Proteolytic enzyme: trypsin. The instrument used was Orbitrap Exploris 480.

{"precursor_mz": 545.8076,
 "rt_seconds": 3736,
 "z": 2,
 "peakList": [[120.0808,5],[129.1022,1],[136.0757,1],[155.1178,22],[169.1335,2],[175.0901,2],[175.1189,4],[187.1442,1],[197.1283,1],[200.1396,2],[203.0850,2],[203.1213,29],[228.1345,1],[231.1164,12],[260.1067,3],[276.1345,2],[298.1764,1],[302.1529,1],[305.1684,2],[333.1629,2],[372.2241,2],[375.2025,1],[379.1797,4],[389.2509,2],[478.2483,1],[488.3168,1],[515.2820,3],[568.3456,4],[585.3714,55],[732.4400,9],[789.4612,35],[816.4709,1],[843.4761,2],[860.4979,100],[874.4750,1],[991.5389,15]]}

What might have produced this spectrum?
{"VMAGFPVTIR": 0.99}

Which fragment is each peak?
y1 at 175.1189 | y3 at 389.2509 | y4 at 488.3168 | y5 at 585.3714 | y6 at 732.4400 | y7 at 789.4612 | y8 at 860.4979 | y9 at 991.5389 | b2 at 231.1164 | b3 at 302.1529 | y3-NH3 at 372.2241 | y5-NH3 at 568.3456 | y8-NH3 at 843.4761 | a2 at 203.1213 | int. PV-CO at 169.1335 | int. MA-CO at 175.0901 | int. PV at 197.1283 | int. MA at 203.0850 | int. MAG at 260.1067 | int. AGF at 276.1345 | int. PVT at 298.1764 | imm. F at 120.0808